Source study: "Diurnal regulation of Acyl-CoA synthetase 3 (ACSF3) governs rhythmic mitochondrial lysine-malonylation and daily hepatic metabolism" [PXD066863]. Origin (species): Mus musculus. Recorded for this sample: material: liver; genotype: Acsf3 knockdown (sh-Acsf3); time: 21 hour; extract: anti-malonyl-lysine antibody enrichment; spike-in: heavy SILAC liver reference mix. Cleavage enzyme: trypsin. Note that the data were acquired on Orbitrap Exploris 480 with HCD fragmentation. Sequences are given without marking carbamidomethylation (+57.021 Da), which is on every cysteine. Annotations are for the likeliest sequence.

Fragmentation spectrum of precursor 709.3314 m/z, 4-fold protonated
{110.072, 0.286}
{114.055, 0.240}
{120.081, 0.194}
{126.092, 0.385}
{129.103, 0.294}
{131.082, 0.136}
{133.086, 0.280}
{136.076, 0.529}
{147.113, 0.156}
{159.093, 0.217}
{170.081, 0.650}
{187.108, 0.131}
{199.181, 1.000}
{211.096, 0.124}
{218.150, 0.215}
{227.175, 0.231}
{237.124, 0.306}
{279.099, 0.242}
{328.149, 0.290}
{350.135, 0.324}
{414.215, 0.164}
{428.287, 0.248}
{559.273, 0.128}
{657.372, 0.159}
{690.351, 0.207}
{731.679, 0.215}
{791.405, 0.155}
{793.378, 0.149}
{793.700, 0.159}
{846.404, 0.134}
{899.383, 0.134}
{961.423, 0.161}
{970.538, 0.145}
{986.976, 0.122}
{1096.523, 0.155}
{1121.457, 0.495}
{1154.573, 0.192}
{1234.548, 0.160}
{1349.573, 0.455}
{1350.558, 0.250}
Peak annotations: 110.072 [imm(H)] | 114.055 [b1+] | 129.103 [y1-H2O+] | 136.076 [imm(Y)] | 147.113 [y1+] | 159.093 [imm(W)] | 218.150 [y2+] | 328.149 [b2+] | 428.287 [y4+] | 793.378 [y20+++] | 970.538 [y8+] | 1096.523 [y19++]
Match: [Acetyl]-AK[Malonyl]EWGYASHNGPDHWHELYPIAK (confidence 0.90)
Modifications: acetylation on the N-terminus and malonylation on K2 | Formula: C131H176N34O38 | Theoretical neutral mass: 2833.2885 Da | Precursor mass error: +2.8 ppm | Share of listed intensity explained: 29% | Backbone bonds with an ion: 8 of 22 | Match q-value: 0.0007 | Protein: Carbonic anhydrase 3 (Ca3, P16015) | Position in protein: 2-24 | Protein's organism: Mus musculus | Order taken from the database: G5-W15, H16-Y19, P20-I21